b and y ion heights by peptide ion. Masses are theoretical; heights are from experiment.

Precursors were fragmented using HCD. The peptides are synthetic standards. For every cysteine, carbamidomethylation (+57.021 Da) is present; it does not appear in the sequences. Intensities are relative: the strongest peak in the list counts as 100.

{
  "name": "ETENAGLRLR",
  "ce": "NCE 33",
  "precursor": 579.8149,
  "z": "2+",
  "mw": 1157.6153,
  "peakList": [[175.119, 61, "y1"], [231.098, 18, "b2"], [288.203, 19, "y2"], [307.708, 5, "y5^2+"], [343.227, 12, "y6^2+"], [360.140, 5, "b3"], [400.248, 69, "y7^2+"], [444.304, 6, "y3"], [464.770, 19, "y8^2+"], [474.183, 4, "b4"], [515.294, 100, "y9^2+"], [545.220, 5, "b5"], [557.388, 3, "y4"], [614.410, 18, "y5"], [685.447, 10, "y6"], [799.490, 10, "y7"], [871.427, 21, "b8"], [928.532, 8, "y8"], [984.511, 17, "b9"]]
}

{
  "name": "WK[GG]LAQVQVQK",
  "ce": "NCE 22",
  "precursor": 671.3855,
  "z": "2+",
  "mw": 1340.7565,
  "peakList": [[147.113, 8, "y1"], [275.171, 12, "y2"], [374.240, 10, "y3"], [429.224, 35, "b2"], [484.769, 3, "b7^2+"], [502.298, 12, "y4"], [534.303, 3, "b8^2+"], [542.309, 20, "b3"], [578.346, 14, "y9^2+"], [598.333, 3, "b9^2+"], [601.367, 10, "y5"], [613.346, 8, "b4"], [729.425, 15, "y6"], [741.404, 6, "b5"], [800.462, 41, "y7"], [840.473, 9, "b6"], [913.547, 100, "y8"], [968.531, 10, "b7"], [1067.600, 14, "b8"], [1155.684, 3, "y9"], [1195.658, 7, "b9"]]
}

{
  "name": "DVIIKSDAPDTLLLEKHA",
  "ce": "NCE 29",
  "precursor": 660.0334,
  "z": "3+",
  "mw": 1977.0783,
  "peakList": [[215.103, 73, "b2"], [227.114, 54, "y2"], [299.171, 8, "y5^2+"], [328.187, 100, "b3"], [355.209, 23, "y3"], [355.713, 27, "y6^2+"], [412.255, 12, "y7^2+"], [441.271, 23, "b4"], [462.779, 23, "y8^2+"], [484.251, 31, "y4"], [568.819, 42, "y10^2+"], [578.298, 38, "b11^2+"], [597.336, 88, "y5"], [604.338, 19, "y11^2+"], [634.840, 8, "b12^2+"], [661.851, 12, "y12^2+"], [691.382, 8, "b13^2+"], [705.367, 54, "y13^2+"], [710.420, 81, "y6"], [769.415, 88, "y14^2+"], [771.425, 8, "b7"], [823.504, 15, "y7"], [825.957, 54, "y15^2+"], [842.462, 35, "b8"], [882.499, 38, "y16^2+"], [924.551, 12, "y8"], [1039.578, 8, "y9"], [1054.542, 23, "b10"], [1136.631, 12, "y10"], [1155.589, 23, "b11"], [1207.668, 4, "y11"], [1268.673, 12, "b12"]]
}

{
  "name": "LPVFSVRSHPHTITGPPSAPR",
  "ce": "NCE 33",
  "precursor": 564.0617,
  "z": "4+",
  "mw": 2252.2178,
  "peakList": [[175.119, 4, "y1"], [211.144, 8, "b2"], [264.150, 7, "y5^2+"], [272.172, 5, "y2"], [310.213, 2, "b3"], [312.677, 26, "y6^2+"], [341.188, 1, "y7^2+"], [343.209, 4, "y3"], [430.241, 19, "y4"], [448.253, 1, "y9^2+"], [453.582, 4, "b12^3+"], [491.277, 1, "b13^3+"], [512.290, 2, "b9^2+"], [527.294, 100, "y5"], [543.967, 2, "b15^3+"], [544.313, 2, "b5"], [560.817, 1, "b10^2+"], [567.307, 3, "y11^2+"], [615.833, 9, "y12^2+"], [624.346, 20, "y6"], [629.346, 6, "b11^2+"], [648.678, 5, "y18^3+"], [661.358, 4, "b19^3+"], [679.870, 10, "b12^2+"], [681.368, 25, "y7"], [681.701, 10, "y19^3+"], [714.052, 20, "y20^3+"], [736.412, 3, "b13^2+"], [782.416, 33, "y8"], [815.447, 15, "b15^2+"], [895.500, 8, "y9"], [898.979, 2, "y17^2+"], [912.499, 1, "b17^2+"], [972.514, 6, "y18^2+"], [996.547, 9, "y10"], [1023.573, 9, "b9"]]
}

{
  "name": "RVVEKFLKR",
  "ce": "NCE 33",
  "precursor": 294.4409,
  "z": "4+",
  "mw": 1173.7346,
  "peakList": [[175.119, 53, "y1"], [208.653, 1, "y3^2+"], [256.177, 91, "b2"], [282.187, 6, "y4^2+"], [303.214, 36, "y2"], [346.234, 8, "y5^2+"], [355.245, 16, "b3"], [380.229, 3, "b6^2+"], [410.756, 2, "y6^2+"], [416.298, 48, "y3"], [484.288, 4, "b4"], [563.366, 100, "y4"], [612.383, 4, "b5"], [691.461, 8, "y5"], [820.504, 4, "y6"]]
}

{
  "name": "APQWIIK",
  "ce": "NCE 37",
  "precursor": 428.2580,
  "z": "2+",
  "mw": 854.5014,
  "peakList": [[147.113, 100, "y1"], [169.097, 44, "b2"], [260.197, 75, "y2"], [373.281, 22, "y3"], [392.739, 39, "y6^2+"], [483.235, 10, "b4"], [559.360, 35, "y4"], [596.319, 2, "b5"], [687.419, 27, "y5"], [784.472, 7, "y6"]]
}

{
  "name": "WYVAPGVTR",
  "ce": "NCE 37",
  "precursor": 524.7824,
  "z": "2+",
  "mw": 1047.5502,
  "peakList": [[175.119, 20, "y1"], [265.158, 13, "y5^2+"], [276.167, 5, "y2"], [350.150, 41, "b2"], [375.235, 2, "y3"], [432.257, 9, "y4"], [449.218, 6, "b3"], [529.309, 79, "y5"], [600.346, 61, "y6"], [699.415, 100, "y7"], [862.478, 36, "y8"]]
}